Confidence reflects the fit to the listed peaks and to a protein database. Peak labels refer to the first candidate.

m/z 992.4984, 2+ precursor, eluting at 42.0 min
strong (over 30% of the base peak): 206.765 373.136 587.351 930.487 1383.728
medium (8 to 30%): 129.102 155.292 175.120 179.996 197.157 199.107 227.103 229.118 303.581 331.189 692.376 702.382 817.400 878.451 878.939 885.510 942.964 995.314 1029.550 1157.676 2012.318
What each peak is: 175.120 y1; 199.107 PE-CO internal; 227.103 PE internal; 229.118 b2; 373.136 AGED internal; 587.351 y5; 692.376 y12²⁺; 702.382 y6; 817.400 y7; 878.451 y16²⁺; 930.487 y8; 942.964 y17²⁺; 1029.550 y9; 1383.728 y12
Peptide call: VEAGEDPEKVLDDLGLER
Chance of being right: 0.99
Modified residues: none
Chemical formula: C84H138N22O33
Theoretical neutral mass: 1982.9797 Da
Precursor mass error: +1.3 ppm
Intensity explained: 59%
From protein: DNA-directed RNA polymerase subunit Rpo10 (rpo10, P60292)
Residues: 25-42
Measured neutral mass: 1982.982 Da
Stretches of unproven order: A3-D6, P7-K9, L14-E17

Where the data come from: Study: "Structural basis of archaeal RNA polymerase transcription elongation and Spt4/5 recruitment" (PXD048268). Sample species: Pyrococcus furiosus. Recorded for this sample: material: His-tag affinity eluate from cell lysate; genotype: His-tagged rpoD (RNA polymerase subunit D); treatment: pulldown bait: His-tagged RNA polymerase; time: 12 hours growth; medium: half-strength SME with yeast extract, peptone, pyruvate; setting: 95 °C, anaerobic. Digestion enzyme: trypsin. Instrument: Q Exactive HF.